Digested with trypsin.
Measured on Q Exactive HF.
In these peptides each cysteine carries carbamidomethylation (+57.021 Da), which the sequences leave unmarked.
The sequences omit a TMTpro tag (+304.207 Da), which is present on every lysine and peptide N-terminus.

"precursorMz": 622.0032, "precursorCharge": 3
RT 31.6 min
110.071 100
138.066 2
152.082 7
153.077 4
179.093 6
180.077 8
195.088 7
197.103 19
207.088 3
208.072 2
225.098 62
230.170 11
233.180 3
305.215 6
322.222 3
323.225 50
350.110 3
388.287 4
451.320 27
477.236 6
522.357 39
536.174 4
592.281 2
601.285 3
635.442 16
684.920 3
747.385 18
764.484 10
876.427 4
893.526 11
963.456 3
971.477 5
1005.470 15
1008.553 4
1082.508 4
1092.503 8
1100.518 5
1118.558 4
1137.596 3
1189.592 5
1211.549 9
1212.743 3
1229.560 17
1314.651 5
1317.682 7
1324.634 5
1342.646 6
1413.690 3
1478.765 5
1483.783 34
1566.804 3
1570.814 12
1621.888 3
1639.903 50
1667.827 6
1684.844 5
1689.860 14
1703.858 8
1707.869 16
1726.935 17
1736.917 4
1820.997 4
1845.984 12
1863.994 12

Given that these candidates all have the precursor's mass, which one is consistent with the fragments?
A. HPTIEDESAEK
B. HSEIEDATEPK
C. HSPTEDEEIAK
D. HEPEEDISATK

Choice C, HSPTEDEEIAK.

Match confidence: confident, 99%
Fragment ions: 110.07 immonium H, 305.22 tag ion, 451.32 y1+, 477.24 b6-H2O++, 522.36 y2+, 635.44 y3+, 764.48 y4+, 893.53 y5+, 971.48 b6+, 1008.55 y6+, 1082.51 b7-H2O+, 1100.52 b7+, 1137.60 y7+, 1211.55 b8-H2O+, 1229.56 b8+, 1314.65 a9+, 1317.68 y9-H2O+, 1324.63 b9-H2O+, 1342.65 b9+, 1413.69 b10+, 1863.99 parent+